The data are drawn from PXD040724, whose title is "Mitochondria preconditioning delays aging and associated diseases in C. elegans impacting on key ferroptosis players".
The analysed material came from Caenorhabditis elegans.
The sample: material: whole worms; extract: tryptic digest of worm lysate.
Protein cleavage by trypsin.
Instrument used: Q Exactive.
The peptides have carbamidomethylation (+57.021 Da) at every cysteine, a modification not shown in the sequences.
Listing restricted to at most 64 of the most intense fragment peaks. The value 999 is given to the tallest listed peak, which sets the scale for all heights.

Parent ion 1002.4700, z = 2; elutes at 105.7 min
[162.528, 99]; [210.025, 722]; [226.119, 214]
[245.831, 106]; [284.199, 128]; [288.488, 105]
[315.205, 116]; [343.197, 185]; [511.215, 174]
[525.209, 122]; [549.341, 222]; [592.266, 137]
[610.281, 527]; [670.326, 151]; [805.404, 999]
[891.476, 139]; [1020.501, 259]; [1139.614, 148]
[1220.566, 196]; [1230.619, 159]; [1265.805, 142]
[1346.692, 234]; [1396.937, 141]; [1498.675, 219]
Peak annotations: y7 = 805.404, y9 = 1020.501, y13 = 1498.675, b3-H2O = 226.119, y11 = 1220.566, b4 = 343.197, a4 = 315.205
Likeliest peptide: ATAVYDYEASQPDELGFK [high]
Mods: none
Molecular formula: C90H130N20O32
Error: +4.7 ppm
Explained intensity: 39%
Cleavages seen: 5 of 17
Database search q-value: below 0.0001
Residues whose order the peaks leave open: A1-V4, D6-Y7, E8-A9, S10-Q11, P12-K18